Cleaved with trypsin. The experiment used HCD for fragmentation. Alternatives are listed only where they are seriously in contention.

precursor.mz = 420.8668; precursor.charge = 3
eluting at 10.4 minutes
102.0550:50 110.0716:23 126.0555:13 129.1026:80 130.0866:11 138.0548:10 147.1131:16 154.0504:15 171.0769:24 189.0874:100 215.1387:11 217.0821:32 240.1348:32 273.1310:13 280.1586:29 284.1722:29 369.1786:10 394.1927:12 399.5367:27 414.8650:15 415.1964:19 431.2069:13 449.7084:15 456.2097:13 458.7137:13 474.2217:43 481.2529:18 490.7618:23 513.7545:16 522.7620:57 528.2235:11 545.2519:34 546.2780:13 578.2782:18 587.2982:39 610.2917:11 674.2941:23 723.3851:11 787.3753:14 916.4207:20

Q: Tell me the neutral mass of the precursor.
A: Using (m/z − 1.00728) × 3, the mass is 1259.579 Da.

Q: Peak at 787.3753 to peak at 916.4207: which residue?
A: Here the gap is 129.0454, a match for glutamate (E) with its residue mass of 129.0426.

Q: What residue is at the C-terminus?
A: K, that is, lysine.

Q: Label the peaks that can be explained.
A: y1 +K 147.1131 | y2 +H 284.1722 | y3 +M(ox) 431.2069 | y4 +N 545.2519 | y4++ 273.1310 | y5 +E 674.2941 | y6 +L 787.3753 | y6++ 394.1927 | y7 +E 916.4207 | y7++ 458.7137 | y8++ +K 522.7620 | b2 +SE 217.0821 | b4 +KE 474.2217 | y1-H2O 129.1026 | y1-NH3 130.0866 | y4-CH4SO 481.2529 | y4-NH3 528.2235 | y5-CH4SO 610.2917 | y7-H2O++ 449.7084 | y8-CH4SO++ 490.7618 | y8-H2O++ 513.7545 | y9-H2O++ 578.2782 | b4-H2O 456.2097 | a2 189.0874 | p-CH4SO+++ 399.5367 | p-H2O+++ 414.8650 | p-NH3+++ 415.1964 | imm(E) 102.0550 | imm(H) 110.0716

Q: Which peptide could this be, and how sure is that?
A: SEKELENM(ox)HK [99%]

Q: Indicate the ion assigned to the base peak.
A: For m/z 189.0874, the assignment is a2: the first 2 residues (SE), charge 1+, minus CO.

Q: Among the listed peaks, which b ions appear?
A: b2 and b4.

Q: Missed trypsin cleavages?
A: 1 found, after K3.